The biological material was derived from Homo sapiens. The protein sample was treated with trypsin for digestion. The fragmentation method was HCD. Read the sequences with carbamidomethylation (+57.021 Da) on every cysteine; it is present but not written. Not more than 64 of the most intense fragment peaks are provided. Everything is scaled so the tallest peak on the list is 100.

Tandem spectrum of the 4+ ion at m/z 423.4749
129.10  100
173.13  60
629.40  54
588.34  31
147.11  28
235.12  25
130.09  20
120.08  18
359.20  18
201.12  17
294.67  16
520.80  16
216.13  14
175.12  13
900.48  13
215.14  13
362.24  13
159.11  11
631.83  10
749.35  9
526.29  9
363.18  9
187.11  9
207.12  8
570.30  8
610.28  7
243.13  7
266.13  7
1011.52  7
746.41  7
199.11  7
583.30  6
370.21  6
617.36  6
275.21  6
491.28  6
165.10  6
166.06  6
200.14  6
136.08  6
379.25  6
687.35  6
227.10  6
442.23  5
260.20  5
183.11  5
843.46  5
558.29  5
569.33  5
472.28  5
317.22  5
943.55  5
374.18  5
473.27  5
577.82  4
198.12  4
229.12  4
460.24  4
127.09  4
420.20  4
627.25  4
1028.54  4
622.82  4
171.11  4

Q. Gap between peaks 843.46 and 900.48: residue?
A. The gap comes to 57.02. The residue that fits is glycine (G), residue mass 57.02.

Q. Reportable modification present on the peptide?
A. Nope.

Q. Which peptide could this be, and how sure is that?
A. VSLEPHQGPGTPESKK
Conf.: 99%
Not ruled out: none close

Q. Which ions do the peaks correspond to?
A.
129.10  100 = y1-H2O+
173.13  60 = none
629.40  54 = none
588.34  31 = y5+
147.11  28 = y1+
235.12  25 = none
130.09  20 = y1-NH3+
120.08  18 = none
359.20  18 = none
201.12  17 = none
294.67  16 = y5++
520.80  16 = none
216.13  14 = none
175.12  13 = none
900.48  13 = y9+
215.14  13 = none
362.24  13 = y3+
159.11  11 = a2+
631.83  10 = y12++
749.35  9 = none
526.29  9 = b5+
363.18  9 = int. PHQ
187.11  9 = b2+
207.12  8 = none
570.30  8 = none
610.28  7 = none
243.13  7 = none
266.13  7 = none
1011.52  7 = y10-NH3+
746.41  7 = y7+
199.11  7 = none
583.30  6 = y11++
370.21  6 = none
617.36  6 = none
275.21  6 = y2+
491.28  6 = y4+
165.10  6 = none
166.06  6 = none
200.14  6 = none
136.08  6 = none
379.25  6 = none
687.35  6 = y13-H2O++
227.10  6 = none
442.23  5 = y9-NH3++
260.20  5 = none
183.11  5 = none
843.46  5 = y8+
558.29  5 = none
569.33  5 = none
472.28  5 = none
317.22  5 = none
943.55  5 = none
374.18  5 = none
473.27  5 = y4-H2O+
577.82  4 = none
198.12  4 = none
229.12  4 = none
460.24  4 = none
127.09  4 = none
420.20  4 = int. PHQG
627.25  4 = none
1028.54  4 = y10+
622.82  4 = y12-H2O++
171.11  4 = none